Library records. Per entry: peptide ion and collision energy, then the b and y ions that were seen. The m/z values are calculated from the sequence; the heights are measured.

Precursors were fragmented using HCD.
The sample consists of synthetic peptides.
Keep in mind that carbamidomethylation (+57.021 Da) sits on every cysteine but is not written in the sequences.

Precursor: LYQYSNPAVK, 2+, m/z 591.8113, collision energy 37
peak 147.113 510 "y(1)"
peak 246.181 360 "y(2)"
peak 277.155 240 "b(2)"
peak 317.218 90 "y(3)"
peak 405.213 100 "b(3)"
peak 414.271 1000 "y(4)"
peak 528.314 130 "y(5)"
peak 615.346 310 "y(6)"
peak 778.409 490 "y(7)"
peak 906.468 160 "y(8)"
peak 1069.531 30 "y(9)"

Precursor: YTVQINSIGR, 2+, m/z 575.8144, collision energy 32
peak 175.119 70 "y(1)"
peak 232.140 180 "y(2)"
peak 265.118 540 "b(2)"
peak 345.224 80 "y(3)"
peak 364.187 30 "b(3)"
peak 394.225 60 "y(7)^2"
peak 432.257 180 "y(4)"
peak 443.759 60 "y(8)^2"
peak 492.245 90 "b(4)"
peak 494.283 10 "y(9)^2"
peak 546.299 760 "y(5)"
peak 605.329 10 "b(5)"
peak 659.383 1000 "y(6)"
peak 787.442 970 "y(7)"
peak 886.510 700 "y(8)"
peak 987.558 160 "y(9)"

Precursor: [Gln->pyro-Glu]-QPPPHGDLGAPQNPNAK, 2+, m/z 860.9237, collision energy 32
peak 147.113 80 "y(1)"
peak 209.092 320 "b(2)"
peak 218.150 180 "y(2)"
peak 306.145 150 "b(3)"
peak 332.193 60 "y(3)"
peak 429.246 920 "y(4)"
peak 540.257 330 "b(5)"
peak 543.289 230 "y(5)"
peak 597.278 130 "b(6)"
peak 659.829 30 "y(13)^2"
peak 671.347 20 "y(6)"
peak 695.331 20 "b(14)^2"
peak 708.355 40 "y(14)^2"
peak 712.305 320 "b(7)"
peak 756.881 300 "y(15)^2"
peak 768.400 510 "y(7)"
peak 787.871 30 "b(16)^2"
peak 805.408 20 "y(16)^2"
peak 825.389 240 "b(8)"
peak 839.437 70 "y(8)"
peak 882.410 390 "b(9)"
peak 896.458 140 "y(9)"
peak 953.448 1000 "b(10)"
peak 1009.543 80 "y(10)"
peak 1050.500 20 "b(11)"
peak 1124.569 40 "y(11)"
peak 1178.559 180 "b(12)"
peak 1181.591 170 "y(12)"
peak 1292.602 280 "b(13)"
peak 1318.650 70 "y(13)"
peak 1415.703 70 "y(14)"
peak 1503.698 30 "b(15)"
peak 1512.755 30 "y(15)"

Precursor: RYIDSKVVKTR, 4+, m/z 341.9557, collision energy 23
peak 175.119 20 "y(1)"
peak 202.634 10 "y(3)^2"
peak 252.169 10 "y(4)^2"
peak 273.180 1000 "y(7)^3"
peak 276.167 150 "y(2)"
peak 301.703 60 "y(5)^2"
peak 311.522 20 "y(8)^3"
peak 320.172 330 "b(2)"
peak 365.750 60 "y(6)^2"
peak 404.262 90 "y(3)"
peak 409.266 220 "y(7)^2"
peak 431.743 40 "b(7)^2"
peak 433.256 110 "b(3)"
peak 466.780 440 "y(8)^2"
peak 481.277 20 "b(8)^2"
peak 503.330 90 "y(4)"
peak 523.322 20 "y(9)^2"
peak 548.283 540 "b(4)"
peak 602.398 90 "y(5)"
peak 635.315 10 "b(5)"
peak 763.410 10 "b(6)"

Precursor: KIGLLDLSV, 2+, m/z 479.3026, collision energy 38
peak 118.086 930 "y(1)"
peak 205.118 1000 "y(2)"
peak 242.186 90 "b(2)"
peak 299.208 30 "b(3)"
peak 412.292 190 "b(4)"
peak 525.376 200 "b(5)"
peak 640.403 950 "b(6)"
peak 753.487 150 "b(7)"
peak 840.519 40 "b(8)"

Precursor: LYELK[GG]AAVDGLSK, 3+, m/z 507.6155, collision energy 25
peak 147.113 160 "y(1)"
peak 234.145 140 "y(2)"
peak 260.142 30 "y(5)^2"
peak 277.155 530 "b(2)"
peak 309.676 60 "y(6)^2"
peak 345.195 40 "y(7)^2"
peak 381.213 140 "b(5)^2"
peak 404.250 290 "y(4)"
peak 406.197 390 "b(3)"
peak 416.732 80 "b(6)^2"
peak 452.250 100 "b(7)^2"
peak 501.785 510 "b(8)^2"
peak 519.281 1000 "b(4)"
peak 558.325 390 "y(10)^2"
peak 618.346 970 "y(6)"
peak 622.846 670 "y(11)^2"
peak 689.383 720 "y(7)"
peak 704.378 820 "y(12)^2"
peak 760.420 750 "y(8)"
peak 761.419 360 "b(5)"
peak 832.456 150 "b(6)"
peak 903.493 190 "b(7)"
peak 1002.562 70 "b(8)"

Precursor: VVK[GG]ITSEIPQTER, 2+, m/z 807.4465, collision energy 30
peak 175.119 50 "y(1)"
peak 199.144 50 "b(2)"
peak 304.162 20 "y(2)"
peak 405.209 30 "y(3)"
peak 441.282 270 "b(3)"
peak 533.268 20 "y(4)"
peak 554.366 100 "b(4)"
peak 630.321 660 "y(5)"
peak 708.378 210 "y(11)^2"
peak 742.446 20 "b(6)"
peak 743.405 190 "y(6)"
peak 757.912 30 "y(12)^2"
peak 871.488 50 "b(7)"
peak 872.447 110 "y(7)"
peak 959.479 330 "y(8)"
peak 984.572 70 "b(8)"
peak 1060.527 1000 "y(9)"
peak 1173.611 590 "y(10)"
peak 1415.749 70 "y(11)"

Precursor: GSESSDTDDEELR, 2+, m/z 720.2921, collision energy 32
peak 145.061 210 "b(2)"
peak 175.119 180 "y(1)"
peak 274.103 110 "b(3)"
peak 288.203 250 "y(2)"
peak 361.135 90 "b(4)"
peak 417.246 140 "y(3)"
peak 439.199 20 "y(7)^2"
peak 448.167 20 "b(5)"
peak 546.288 280 "y(4)"
peak 563.194 20 "b(6)"
peak 583.744 20 "y(10)^2"
peak 661.315 410 "y(5)"
peak 776.342 460 "y(6)"
peak 877.390 770 "y(7)"
peak 992.417 740 "y(8)"
peak 1079.449 940 "y(9)"
peak 1166.481 1000 "y(10)"
peak 1295.523 90 "y(11)"

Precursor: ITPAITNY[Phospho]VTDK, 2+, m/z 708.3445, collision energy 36
peak 147.113 120 "y(1)"
peak 215.139 200 "b(2)"
peak 262.140 150 "y(2)"
peak 363.187 260 "y(3)"
peak 383.229 100 "b(4)"
peak 460.692 20 "y(7)^2"
peak 462.256 160 "y(4)"
peak 517.234 20 "y(8)^2"
peak 601.279 420 "y(10)^2"
peak 651.802 30 "y(11)^2"
peak 705.286 170 "y(5)"
peak 819.328 320 "y(6)"
peak 920.376 1000 "y(7)"
peak 1033.460 500 "y(8)"
peak 1104.497 360 "y(9)"
peak 1201.550 240 "y(10)"

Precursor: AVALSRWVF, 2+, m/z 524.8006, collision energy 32
peak 166.086 140 "y(1)"
peak 171.113 350 "b(2)"
peak 242.150 160 "b(3)"
peak 265.155 20 "y(2)"
peak 598.367 80 "b(6)"
peak 607.335 40 "y(4)"
peak 694.367 350 "y(5)"
peak 784.446 130 "b(7)"
peak 807.451 280 "y(6)"
peak 878.488 1000 "y(7)"
peak 883.515 100 "b(8)"
peak 977.557 10 "y(8)"

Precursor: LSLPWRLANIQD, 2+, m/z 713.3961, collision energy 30
peak 134.045 40 "y(1)"
peak 201.123 330 "b(2)"
peak 262.103 480 "y(2)"
peak 375.187 80 "y(3)"
peak 411.260 30 "b(4)"
peak 489.230 50 "y(4)"
peak 526.306 150 "b(9)^2"
peak 556.796 370 "y(9)^2"
peak 582.848 60 "b(10)^2"
peak 753.441 100 "b(6)"
peak 829.453 90 "y(7)"
peak 866.525 40 "b(7)"
peak 937.562 220 "b(8)"
peak 1015.532 100 "y(8)"
peak 1051.605 530 "b(9)"
peak 1112.585 1000 "y(9)"
peak 1164.689 530 "b(10)"
peak 1225.669 70 "y(10)"
peak 1312.701 50 "y(11)"